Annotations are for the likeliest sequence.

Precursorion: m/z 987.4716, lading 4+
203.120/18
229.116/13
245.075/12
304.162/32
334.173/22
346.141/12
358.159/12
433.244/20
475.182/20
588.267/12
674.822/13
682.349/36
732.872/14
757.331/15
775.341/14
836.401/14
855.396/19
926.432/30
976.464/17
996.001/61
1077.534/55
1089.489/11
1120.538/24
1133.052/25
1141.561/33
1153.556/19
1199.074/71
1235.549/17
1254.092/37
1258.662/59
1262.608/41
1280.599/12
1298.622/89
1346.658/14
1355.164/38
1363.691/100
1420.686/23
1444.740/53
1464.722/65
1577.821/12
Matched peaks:
mz,ion
304.162,y2
996.001,y17++
1077.534,y18++
1141.561,y19++
1199.074,y20++
1298.622,y22++
1355.164,y23++
1420.686,y24++
976.464,y25+++
1120.538,y29+++
346.141,b3
475.182,b4
588.267,b5
1133.052,y19-NH3++
1254.092,y21-H2O++
1346.658,y23-NH3++
1089.489,b10-H2O
203.120,a2
245.075,internal DE
358.159,internal DEI
Best match: VMDEIMSTISMLAQDQYGNYVIQHVLEHGKPDER (prob. 90%)
Mods: none; Molecular formula: C170H268N46O56S3; Monoisotopic mass: 3945.8699 Da; Error: -3.2 ppm; Intensity explained: 51%

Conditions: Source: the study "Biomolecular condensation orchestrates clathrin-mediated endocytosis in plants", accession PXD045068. Source species: Arabidopsis thaliana. Recorded for this sample: strain: PSB-D; material: cell suspension culture. The proteins were cleaved with trypsin. The measurements were made on Q Exactive.